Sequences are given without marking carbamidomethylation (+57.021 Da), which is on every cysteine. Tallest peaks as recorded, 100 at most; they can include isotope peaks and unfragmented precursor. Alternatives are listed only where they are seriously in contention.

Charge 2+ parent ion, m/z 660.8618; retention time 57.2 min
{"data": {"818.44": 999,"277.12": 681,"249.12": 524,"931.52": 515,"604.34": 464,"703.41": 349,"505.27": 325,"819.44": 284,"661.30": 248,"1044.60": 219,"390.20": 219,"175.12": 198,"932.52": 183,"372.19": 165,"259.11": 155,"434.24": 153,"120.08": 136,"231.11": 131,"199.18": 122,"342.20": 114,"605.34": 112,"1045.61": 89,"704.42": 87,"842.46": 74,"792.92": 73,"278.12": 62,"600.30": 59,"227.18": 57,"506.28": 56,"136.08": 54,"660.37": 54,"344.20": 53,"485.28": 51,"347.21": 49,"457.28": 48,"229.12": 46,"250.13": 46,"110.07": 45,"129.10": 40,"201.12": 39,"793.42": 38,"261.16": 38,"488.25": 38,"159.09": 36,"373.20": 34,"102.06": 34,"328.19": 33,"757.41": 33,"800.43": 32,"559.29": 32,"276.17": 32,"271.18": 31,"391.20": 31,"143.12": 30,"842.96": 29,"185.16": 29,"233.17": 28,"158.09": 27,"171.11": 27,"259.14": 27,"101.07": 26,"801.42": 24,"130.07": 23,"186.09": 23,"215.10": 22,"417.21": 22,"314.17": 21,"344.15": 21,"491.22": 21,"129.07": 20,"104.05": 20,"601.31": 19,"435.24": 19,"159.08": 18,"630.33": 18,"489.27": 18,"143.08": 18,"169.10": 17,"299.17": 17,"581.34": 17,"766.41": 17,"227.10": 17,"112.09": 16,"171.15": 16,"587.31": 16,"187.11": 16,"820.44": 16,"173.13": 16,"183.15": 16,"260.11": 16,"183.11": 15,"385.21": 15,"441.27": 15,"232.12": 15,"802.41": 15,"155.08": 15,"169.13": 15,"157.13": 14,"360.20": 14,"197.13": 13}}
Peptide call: EFLIDVVASATR
Chance of being right: 0.99
Lower-ranked matches: none
Mods: none; Formula: C59H97N15O19; Mass error: +0.4 ppm; Share of listed intensity explained: 82%; Bonds covered: 10 of 11; From protein: site-specific DNA-methyltransferase (adenine-specific) (FRAAL0249, Q0RU18); Position in protein: 979-990; Observed mass: 1319.709 Da; Order not fixed by the main ion series: E1-F2
Interpreted peaks: {"102.06": "a1+", "112.09": "imm(R-NH3)", "120.08": "imm(F)", "143.12": "int(VA-CO)", "158.09": "y1-NH3+", "159.08": "int(AS)", "171.11": "int(VA)", "175.12": "y1+", "187.11": "int(DV-CO)", "199.18": "int(LI-CO)", "201.12": "int(ID-CO)", "215.10": "int(DV)", "227.18": "int(LI)", "229.12": "int(ID)", "233.17": "int(FL-CO)", "249.12": "a2+", "250.13": "a2+ isotope", "259.11": "b2-H2O+", "259.14": "y2-NH3+", "260.11": "b2-H2O+ isotope", "261.16": "int(FL)", "276.17": "y2+", "277.12": "b2+", "278.12": "b2+ isotope", "314.17": "int(DVV)", "328.19": "int(IDV)", "342.20": "int(LID)", "347.21": "y3+", "372.19": "b3-H2O+", "373.20": "b3-H2O+ isotope", "385.21": "int(DVVA)", "390.20": "b3+", "391.20": "b3+ isotope", "417.21": "y4-NH3+", "434.24": "y4+", "435.24": "y4+ isotope", "441.27": "int(LIDV)", "485.28": "b4-H2O+", "505.27": "y5+", "506.28": "y5+ isotope", "587.31": "y6-NH3+", "600.30": "b5-H2O+", "604.34": "y6+", "605.34": "y6+ isotope", "703.41": "y7+", "704.42": "y7+ isotope", "800.43": "y8-H2O+", "818.44": "y8+", "819.44": "y8+ isotope", "820.44": "y8+ 2nd isotope", "931.52": "y9+", "932.52": "y9+ isotope", "1044.60": "y10+", "1045.61": "y10+ isotope"}

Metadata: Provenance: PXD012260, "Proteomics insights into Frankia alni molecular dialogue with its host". This one is from Frankia alni ACN14a. Recorded for this sample: strain: ACN14a. Enzyme used for proteolysis: trypsin. Spectra were acquired on Q Exactive.